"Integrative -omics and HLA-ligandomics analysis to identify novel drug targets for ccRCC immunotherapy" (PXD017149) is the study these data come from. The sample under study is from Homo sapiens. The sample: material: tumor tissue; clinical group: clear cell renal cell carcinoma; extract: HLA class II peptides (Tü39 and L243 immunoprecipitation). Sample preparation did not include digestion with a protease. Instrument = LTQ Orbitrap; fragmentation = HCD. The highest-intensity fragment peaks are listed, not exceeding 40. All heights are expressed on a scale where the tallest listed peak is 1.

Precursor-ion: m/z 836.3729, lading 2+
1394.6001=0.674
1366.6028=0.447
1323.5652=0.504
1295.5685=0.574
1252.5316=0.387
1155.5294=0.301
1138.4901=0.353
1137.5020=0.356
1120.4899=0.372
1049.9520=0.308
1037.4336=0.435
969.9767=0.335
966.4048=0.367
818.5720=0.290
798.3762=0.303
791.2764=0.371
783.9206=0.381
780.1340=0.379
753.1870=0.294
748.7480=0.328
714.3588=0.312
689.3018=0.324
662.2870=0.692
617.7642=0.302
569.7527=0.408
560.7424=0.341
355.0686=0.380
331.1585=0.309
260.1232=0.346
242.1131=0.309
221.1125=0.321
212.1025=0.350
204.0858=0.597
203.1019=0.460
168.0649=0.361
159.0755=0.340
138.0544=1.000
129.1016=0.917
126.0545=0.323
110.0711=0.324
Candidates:
- ADAGQYRCTATNAAGTT (0.90)
Elemental formula: C66H106N22O27S
Theoretical neutral mass: 1670.7318 Da
Precursor mass error: -0.4 ppm
Matched intensity: 48%
Cleavages seen: 7 of 16
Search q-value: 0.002
Protein's organism: Homo sapiens
Measured neutral mass: 1670.731 Da
Residues whose order the peaks leave open: A1-T9
What each peak is: b13 2+ 662.2870 | b14 1394.6001 | a13 1295.5685 | b13 1323.5652 | y2-H2O 203.1019 | a14 1366.6028 | b10 1037.4336 | b11 2+ 569.7527 | b12 1252.5316 | b11-H2O 1120.4899 | b9 966.4048 | b11 1138.4901 | y3-H2O 260.1232 | b11-H2O 2+ 560.7424 | a2 159.0755 | y8-NH3 689.3018 | y2 221.1125 | y4-H2O 331.1585 | b12-H2O 2+ 617.7642